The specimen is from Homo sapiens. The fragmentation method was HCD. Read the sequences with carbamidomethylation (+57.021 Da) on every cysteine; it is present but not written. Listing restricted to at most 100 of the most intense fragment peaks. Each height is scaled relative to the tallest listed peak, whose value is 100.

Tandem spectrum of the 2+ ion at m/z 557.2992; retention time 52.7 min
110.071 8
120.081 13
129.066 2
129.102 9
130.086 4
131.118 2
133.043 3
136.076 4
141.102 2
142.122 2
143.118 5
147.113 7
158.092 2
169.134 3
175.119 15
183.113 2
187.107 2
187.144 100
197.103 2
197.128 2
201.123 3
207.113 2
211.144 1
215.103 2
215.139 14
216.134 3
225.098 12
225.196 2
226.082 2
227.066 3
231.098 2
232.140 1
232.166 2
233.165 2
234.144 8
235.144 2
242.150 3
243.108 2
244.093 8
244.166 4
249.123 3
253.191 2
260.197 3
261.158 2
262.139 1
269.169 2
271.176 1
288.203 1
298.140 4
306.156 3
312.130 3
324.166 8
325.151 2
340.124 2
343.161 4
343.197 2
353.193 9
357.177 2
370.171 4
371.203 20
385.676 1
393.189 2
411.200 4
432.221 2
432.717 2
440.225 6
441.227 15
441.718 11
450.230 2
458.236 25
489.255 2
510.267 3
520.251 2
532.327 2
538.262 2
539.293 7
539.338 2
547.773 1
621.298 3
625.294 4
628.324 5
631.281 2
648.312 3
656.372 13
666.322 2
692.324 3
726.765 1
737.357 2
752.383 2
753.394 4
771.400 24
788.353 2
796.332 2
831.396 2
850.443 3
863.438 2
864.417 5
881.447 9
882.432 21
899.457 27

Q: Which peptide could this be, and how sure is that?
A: TLQDVVSHSK, high, 99%

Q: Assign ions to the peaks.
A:
187.144,a2
899.457,y8
458.236,y4
771.400,y7
882.432,y8-17
371.203,y3
441.227,y8-18^2
215.139,b2
225.098,SH internal
441.718,y8-17^2
881.447,y8-18
129.102,y1-18
353.193,y3-18
234.144,y2
110.071,imm(H)
244.093,QD internal
324.166,VSH internal
147.113,y1
539.293,y5-18
440.225,y4-18
130.086,y1-17
753.394,y7-18
343.161,QDV internal
411.200,VSHS internal
312.130,SHS internal
306.156,VSH-18 internal
242.150,LQ internal
216.134,y2-18
187.107,VS internal
357.177,LQD internal
197.128,b2-18
450.230,y8^2
215.103,DV internal
343.197,b3
432.221,b8-17^2
197.103,SH-28 internal

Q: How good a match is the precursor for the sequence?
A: The mass error is +1.1 ppm, as the calculated m/z is 557.2986.

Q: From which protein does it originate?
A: Ras GTPase-activating-like protein IQGAP1 (IQGAP1, P46940), residues 926 to 935.

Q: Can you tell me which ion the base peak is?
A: m/z: 187.144 | Ion: a2 | Description: the first 2 residues (TL), charge 1+, minus CO

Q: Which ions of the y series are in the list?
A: y1, y2, y3, y4, y7 and y8.